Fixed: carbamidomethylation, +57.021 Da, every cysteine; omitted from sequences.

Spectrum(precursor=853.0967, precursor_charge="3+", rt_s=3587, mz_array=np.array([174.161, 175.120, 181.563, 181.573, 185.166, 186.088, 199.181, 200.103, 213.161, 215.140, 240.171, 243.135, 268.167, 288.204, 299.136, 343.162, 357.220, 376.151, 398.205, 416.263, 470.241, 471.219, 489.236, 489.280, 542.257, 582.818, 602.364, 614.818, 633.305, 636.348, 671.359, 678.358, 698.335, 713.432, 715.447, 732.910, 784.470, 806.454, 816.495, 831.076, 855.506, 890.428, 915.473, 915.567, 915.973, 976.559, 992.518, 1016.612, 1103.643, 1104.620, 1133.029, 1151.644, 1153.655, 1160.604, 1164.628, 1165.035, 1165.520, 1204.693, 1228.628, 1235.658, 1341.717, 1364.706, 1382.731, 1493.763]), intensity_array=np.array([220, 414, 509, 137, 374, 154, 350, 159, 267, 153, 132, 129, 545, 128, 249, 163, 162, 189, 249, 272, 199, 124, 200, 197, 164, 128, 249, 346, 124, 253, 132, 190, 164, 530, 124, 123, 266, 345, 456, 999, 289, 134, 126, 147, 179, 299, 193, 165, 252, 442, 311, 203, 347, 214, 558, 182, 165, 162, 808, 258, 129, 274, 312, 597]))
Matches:
1. IGEDANQPDYLLPK[Acetyl]ANFHM[Oxidation]K[Acetyl]R	40%
Annotated peaks:
1228.628  y9
1164.628  y9-CH4SO
175.120  y1
614.818  y9++
915.973  y14++ iso1
890.428  y6
671.359  y10++
1341.717  y10
582.818  y9-CH4SO++
915.473  y14++

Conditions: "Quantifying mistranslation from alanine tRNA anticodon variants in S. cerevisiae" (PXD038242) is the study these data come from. The biological material was derived from Saccharomyces cerevisiae. The protein sample was treated with trypsin for digestion. The spectra come from Orbitrap Eclipse, and fragmentation was by HCD.